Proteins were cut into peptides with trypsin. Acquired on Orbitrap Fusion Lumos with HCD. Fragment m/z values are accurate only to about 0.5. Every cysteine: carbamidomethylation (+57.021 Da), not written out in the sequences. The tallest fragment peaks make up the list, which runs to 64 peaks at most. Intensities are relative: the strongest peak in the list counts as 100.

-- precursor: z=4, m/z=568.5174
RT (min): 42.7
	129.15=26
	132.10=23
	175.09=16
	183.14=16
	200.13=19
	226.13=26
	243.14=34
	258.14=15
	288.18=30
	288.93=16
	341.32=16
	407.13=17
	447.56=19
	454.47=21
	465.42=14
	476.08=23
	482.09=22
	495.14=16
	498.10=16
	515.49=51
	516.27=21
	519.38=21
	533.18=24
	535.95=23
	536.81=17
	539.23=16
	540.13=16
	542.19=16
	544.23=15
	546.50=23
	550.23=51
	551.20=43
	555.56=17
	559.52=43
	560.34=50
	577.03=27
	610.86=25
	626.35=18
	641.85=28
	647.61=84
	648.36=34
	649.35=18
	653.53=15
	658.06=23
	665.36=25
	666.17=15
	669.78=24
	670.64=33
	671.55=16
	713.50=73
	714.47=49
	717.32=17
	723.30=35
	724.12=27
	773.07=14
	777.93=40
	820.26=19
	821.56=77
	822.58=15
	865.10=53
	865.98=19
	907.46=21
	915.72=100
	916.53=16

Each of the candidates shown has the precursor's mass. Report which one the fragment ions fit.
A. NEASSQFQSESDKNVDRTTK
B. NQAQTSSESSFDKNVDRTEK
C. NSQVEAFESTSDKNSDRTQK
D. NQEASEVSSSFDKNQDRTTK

Answer: B
In terms of matched b and y ions, the counts are 3 for A, 19 for B, 4 for C and 9 for D.

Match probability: 99%
Fragment ions: {"129.15": "y(1)-18", "226.13": "b(2)-17", "243.14": "b(2)", "533.18": "y(4)", "610.86": "y(16)^3", "626.35": "y(10)^2", "641.85": "b(12)^2", "648.36": "y(5)", "649.35": "y(5) isotope", "653.53": "y(17)^3", "669.78": "y(11)^2", "713.50": "y(12)^2", "717.32": "b(7)", "777.93": "y(13)^2", "821.56": "y(14)^2", "865.10": "y(15)^2", "915.72": "y(16)^2"}